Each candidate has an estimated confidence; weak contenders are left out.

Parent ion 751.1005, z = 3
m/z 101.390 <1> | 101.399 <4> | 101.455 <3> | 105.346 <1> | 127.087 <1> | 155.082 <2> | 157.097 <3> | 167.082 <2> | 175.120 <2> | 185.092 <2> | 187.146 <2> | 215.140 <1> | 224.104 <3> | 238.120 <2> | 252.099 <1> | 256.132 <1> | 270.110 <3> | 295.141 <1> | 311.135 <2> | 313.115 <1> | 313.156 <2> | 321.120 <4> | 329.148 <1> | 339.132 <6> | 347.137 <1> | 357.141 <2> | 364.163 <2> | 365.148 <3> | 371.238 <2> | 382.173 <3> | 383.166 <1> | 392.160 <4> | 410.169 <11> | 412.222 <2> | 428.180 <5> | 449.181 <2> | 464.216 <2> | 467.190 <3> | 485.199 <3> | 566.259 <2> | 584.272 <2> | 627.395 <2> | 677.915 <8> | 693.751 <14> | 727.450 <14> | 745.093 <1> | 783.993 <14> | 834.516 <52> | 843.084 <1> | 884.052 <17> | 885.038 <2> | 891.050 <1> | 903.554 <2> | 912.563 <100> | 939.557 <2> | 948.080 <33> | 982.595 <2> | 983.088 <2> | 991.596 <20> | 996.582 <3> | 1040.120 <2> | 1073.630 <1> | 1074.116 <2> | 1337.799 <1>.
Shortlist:
- DGPSAGVTLVTALISALTGRPVR	0.99
Modifications: none
Formula: C98H171N29O31
Theoretical neutral mass: 2250.2696 Da
Explained intensity: 87%
Cleavages seen: 12 of 22
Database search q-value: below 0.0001
Organism: Nitratidesulfovibrio vulgaris
Neutral mass: 2250.280 Da
Matched peaks: GP-CO internal 127.087; GP internal 155.082; GV internal 157.097; PS-H2O internal 167.082; y1 175.120; PS internal 185.092; TL-CO internal 187.146; TL internal 215.140; PSA-H2O internal 238.120; b3-H2O 252.099; PSA internal 256.132; b3 270.110; a4 329.148; b4-H2O 339.132; b4 357.141; y3 371.238; b5-H2O 410.169; PSAGV internal 412.222; b5 428.180; b6-H2O 467.190; b6 485.199; b7-H2O 566.259; b7 584.272; y12^2+ 627.395; y13^2+ 677.915; y21^3+ 693.751; y14^2+ 727.450; precursor-H2O^3+ 745.093; y15^2+ 783.993; y16^2+ 834.516; y17^2+ 884.052; y18-H2O^2+ 903.554; y18^2+ 912.563; y19^2+ 948.080; y20-H2O^2+ 982.595; y20-NH3^2+ 983.088; y20^2+ 991.596; y21^2+ 1040.120; y13-NH3 1337.799

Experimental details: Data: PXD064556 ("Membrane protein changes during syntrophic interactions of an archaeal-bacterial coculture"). Species listed for the study: Nitratidesulfovibrio vulgaris str. Hildenborough and Methanococcus maripaludis S2. Sample details: material: whole cells; medium: CCMA medium, anaerobic, 37 °C; time: stationary phase. The digest was prepared with trypsin. Instrument: Orbitrap Exploris 480, HCD.